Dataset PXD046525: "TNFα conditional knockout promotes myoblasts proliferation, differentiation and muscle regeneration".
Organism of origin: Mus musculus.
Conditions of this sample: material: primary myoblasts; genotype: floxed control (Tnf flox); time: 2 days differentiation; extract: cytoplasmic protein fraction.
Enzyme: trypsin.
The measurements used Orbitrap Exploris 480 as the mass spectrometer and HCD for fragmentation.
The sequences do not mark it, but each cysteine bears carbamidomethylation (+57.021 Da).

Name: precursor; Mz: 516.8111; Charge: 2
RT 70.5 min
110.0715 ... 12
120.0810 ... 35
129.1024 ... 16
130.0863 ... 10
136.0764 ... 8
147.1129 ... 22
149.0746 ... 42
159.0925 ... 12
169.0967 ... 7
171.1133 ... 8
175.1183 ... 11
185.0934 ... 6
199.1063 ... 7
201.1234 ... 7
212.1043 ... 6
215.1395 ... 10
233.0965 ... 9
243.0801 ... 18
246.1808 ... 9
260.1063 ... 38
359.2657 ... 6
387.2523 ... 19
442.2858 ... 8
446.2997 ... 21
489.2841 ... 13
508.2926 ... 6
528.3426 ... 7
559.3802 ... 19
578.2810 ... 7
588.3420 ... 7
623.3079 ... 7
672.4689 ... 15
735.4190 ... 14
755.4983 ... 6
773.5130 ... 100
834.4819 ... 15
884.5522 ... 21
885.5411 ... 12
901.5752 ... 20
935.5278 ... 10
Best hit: MQTLLSLVK
Probability correct: 0.99
Modified residues: none | Chemical formula: C46H85N11O13S | Monoisotopic mass: 1031.6049 Da | Intensity explained: 56% | Bond coverage: 8 of 8 | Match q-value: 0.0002 | Organism: Mus musculus | Measured neutral mass: 1031.608 Da
Annotated peaks:
110.0715 ... 12 <?>
120.0810 ... 35 <?>
129.1024 ... 16 <y1-H2O>
130.0863 ... 10 <y1-NH3>
136.0764 ... 8 <?>
147.1129 ... 22 <y1>
149.0746 ... 42 <?>
159.0925 ... 12 <?>
169.0967 ... 7 <?>
171.1133 ... 8 <?>
175.1183 ... 11 <?>
185.0934 ... 6 <?>
199.1063 ... 7 <?>
201.1234 ... 7 <internal LS>
212.1043 ... 6 <?>
215.1395 ... 10 <y4-NH3++>
233.0965 ... 9 <?>
243.0801 ... 18 <b2-NH3>
246.1808 ... 9 <y2>
260.1063 ... 38 <b2>
359.2657 ... 6 <y3>
387.2523 ... 19 <?>
442.2858 ... 8 <y8-H2O++>
446.2997 ... 21 <y4>
489.2841 ... 13 <?>
508.2926 ... 6 <precursor-NH3++>
528.3426 ... 7 <?>
559.3802 ... 19 <y5>
578.2810 ... 7 <?>
588.3420 ... 7 <?>
623.3079 ... 7 <?>
672.4689 ... 15 <y6>
735.4190 ... 14 <?>
755.4983 ... 6 <y7-H2O>
773.5130 ... 100 <y7>
834.4819 ... 15 <?>
884.5522 ... 21 <y8-NH3>
885.5411 ... 12 <?>
901.5752 ... 20 <y8>
935.5278 ... 10 <?>